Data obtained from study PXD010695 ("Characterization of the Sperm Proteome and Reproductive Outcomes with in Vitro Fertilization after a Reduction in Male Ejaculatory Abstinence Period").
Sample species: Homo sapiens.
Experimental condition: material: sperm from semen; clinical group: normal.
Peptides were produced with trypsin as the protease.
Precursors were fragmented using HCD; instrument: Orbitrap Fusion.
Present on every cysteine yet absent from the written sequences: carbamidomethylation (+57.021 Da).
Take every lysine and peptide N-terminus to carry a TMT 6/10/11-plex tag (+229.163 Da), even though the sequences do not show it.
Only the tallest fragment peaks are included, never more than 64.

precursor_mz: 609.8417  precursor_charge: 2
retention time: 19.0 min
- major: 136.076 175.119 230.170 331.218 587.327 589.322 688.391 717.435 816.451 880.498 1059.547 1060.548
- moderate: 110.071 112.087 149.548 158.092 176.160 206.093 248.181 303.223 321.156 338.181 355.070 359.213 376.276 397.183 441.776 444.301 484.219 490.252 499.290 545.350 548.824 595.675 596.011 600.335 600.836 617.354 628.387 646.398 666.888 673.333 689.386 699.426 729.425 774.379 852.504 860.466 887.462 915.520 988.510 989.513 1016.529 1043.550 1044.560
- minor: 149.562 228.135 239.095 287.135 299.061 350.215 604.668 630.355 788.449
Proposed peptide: EMVVQVER
Confidence: high
Not ruled out: none found
Modifications: only the fixed ones
Monoisotopic mass: 1217.6641 Da
Error: +3.9 ppm
Share of listed intensity explained: 32%
Bond coverage: 7 of 7
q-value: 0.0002
Source protein: A-kinase anchor protein 12 (AKAP12, Q02952)
Residues: 1336-1343
Annotation: 112.087 R-NH3 immonium, 158.092 y1-NH3, 175.119 y1, 230.170 tag ion, 287.135 y2-NH3, 331.218 a1, 359.213 b1, 490.252 b2, 589.322 b3, 600.836 parent-H2O^2+, 630.355 y5, 688.391 b4, 729.425 y6, 788.449 a5, 816.451 b5, 860.466 y7, 915.520 b6, 1044.560 b7